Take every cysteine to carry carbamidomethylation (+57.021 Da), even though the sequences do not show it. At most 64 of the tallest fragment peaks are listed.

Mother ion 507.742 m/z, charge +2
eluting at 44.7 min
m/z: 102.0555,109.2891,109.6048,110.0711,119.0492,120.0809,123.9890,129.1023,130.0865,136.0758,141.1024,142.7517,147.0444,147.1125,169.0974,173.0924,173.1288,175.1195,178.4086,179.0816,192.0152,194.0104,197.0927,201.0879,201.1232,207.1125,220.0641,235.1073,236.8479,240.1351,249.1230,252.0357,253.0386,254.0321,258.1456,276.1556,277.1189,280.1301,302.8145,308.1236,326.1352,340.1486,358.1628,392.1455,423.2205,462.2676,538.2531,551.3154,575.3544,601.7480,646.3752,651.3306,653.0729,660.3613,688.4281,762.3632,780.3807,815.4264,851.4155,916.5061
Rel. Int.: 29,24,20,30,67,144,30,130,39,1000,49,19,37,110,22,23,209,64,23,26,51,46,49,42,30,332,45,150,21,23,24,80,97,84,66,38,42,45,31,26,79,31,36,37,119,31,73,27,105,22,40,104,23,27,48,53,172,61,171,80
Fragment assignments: 147.1125 is y1 +K | 276.1556 is y2 +E | 423.2205 is y3 +F | 538.2531 is y4 +D | 651.3306 is y5 +L | 780.3807 is y6 +E | 851.4155 is y7 +A | 235.1073 is b2 +YA | 129.1023 is y1-H2O | 130.0865 is y1-NH3 | 258.1456 is y2-H2O | 762.3632 is y6-H2O | 207.1125 is a2 | 173.0924 is int(AE-CO) | 201.0879 is int(AE) | 249.1230 is int(FE-CO) | 277.1189 is int(FE) | 340.1486 is int(ELD-H2O) | 358.1628 is int(ELD) | 392.1455 is int(DFE) | 102.0555 is imm E | 120.0809 is imm F | 136.0758 is imm Y
Best match: YAELDFEK
Probability correct: 99%
Formula: C47H67N9O16; Calculated monoisotopic mass: 1013.4706 Da; Intensity explained: 62%; Bonds covered: 7 of 7; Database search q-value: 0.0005; Stretches of unproven order: none

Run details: The study's record names Mus musculus and Rattus norvegicus. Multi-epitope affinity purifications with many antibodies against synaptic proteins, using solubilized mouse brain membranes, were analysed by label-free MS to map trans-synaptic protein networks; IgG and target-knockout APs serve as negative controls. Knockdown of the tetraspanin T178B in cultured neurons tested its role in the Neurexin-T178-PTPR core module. Proteolytic enzyme: trypsin.